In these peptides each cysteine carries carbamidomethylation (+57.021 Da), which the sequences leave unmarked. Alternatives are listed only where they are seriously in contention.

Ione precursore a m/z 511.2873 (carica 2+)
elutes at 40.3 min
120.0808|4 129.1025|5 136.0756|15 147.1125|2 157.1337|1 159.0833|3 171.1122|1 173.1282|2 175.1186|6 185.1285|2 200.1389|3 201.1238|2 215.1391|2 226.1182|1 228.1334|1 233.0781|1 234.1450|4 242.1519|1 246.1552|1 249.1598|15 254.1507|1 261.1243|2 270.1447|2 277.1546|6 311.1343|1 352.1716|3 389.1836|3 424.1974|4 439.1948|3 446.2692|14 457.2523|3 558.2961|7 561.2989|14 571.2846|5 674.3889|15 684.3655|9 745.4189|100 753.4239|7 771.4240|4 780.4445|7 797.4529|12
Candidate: YLALDSLAR 0.99
Theoretical neutral mass: 1020.5604 Da
Error: -0.3 ppm
Explained intensity: 67%
Cleavages seen: 6 of 8
From protein: Clathrin adaptor alpha/beta/gamma-adaptin appendage Ig-like subdomain domain-containing protein (CHLRE_12g488850v5, A0A2K3D282)
Location: 365-373
Species: Chlamydomonas reinhardtii
Marked peaks: [(136.0756, "Y immonium"), (157.1337, "int LA-CO"), (173.1282, "int SL-CO"), (175.1186, "y1"), (185.1285, "int LA"), (201.1238, "int SL"), (246.1552, "y2"), (249.1598, "a2"), (277.1546, "b2"), (446.2692, "y4"), (558.2961, "b5-H2O"), (561.2989, "y5"), (674.3889, "y6"), (745.4189, "y7")]

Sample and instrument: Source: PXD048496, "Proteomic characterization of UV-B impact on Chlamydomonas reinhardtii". The specimen is from Chlamydomonas reinhardtii. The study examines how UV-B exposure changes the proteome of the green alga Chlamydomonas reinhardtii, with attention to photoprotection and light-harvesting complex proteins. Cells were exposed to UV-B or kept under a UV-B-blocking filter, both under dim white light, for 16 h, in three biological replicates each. Sample details: material: cells, membrane-enriched pellet; treatment: UV-B; time: 16 h; medium: High Salt Medium. Protease for the digest: trypsin. MS used: Q Exactive HF.